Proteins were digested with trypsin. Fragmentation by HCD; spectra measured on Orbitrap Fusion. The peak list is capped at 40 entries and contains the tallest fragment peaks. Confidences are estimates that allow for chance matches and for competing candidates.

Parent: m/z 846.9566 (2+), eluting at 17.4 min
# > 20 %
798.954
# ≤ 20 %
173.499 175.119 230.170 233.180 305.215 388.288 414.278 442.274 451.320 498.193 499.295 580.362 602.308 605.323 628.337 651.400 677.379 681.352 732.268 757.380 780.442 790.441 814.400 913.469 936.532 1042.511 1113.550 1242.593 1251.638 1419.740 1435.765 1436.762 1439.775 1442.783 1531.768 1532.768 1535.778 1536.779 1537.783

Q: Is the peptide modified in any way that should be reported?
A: Yes. To report: a TMTpro tag on the N-terminus and a TMTpro tag on K10.

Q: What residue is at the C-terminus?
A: It is lysine (K).

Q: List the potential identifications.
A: (tmtpro)-HGEEGVEAEK(tmtpro)
Estimated probability: 99%
Runners-up: none close

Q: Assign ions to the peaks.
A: b1 (442.274), y1 (451.320), whole tag (305.215), a1 (414.278), y9 (1251.638), y3 (651.400), b3 (628.337), b4 (757.380), y4 (780.442), b6 (913.469), y6 (936.532), b7 (1042.511), b5 (814.400), y2 (580.362), b2 (499.295), b9 (1242.593), b8 (1113.550)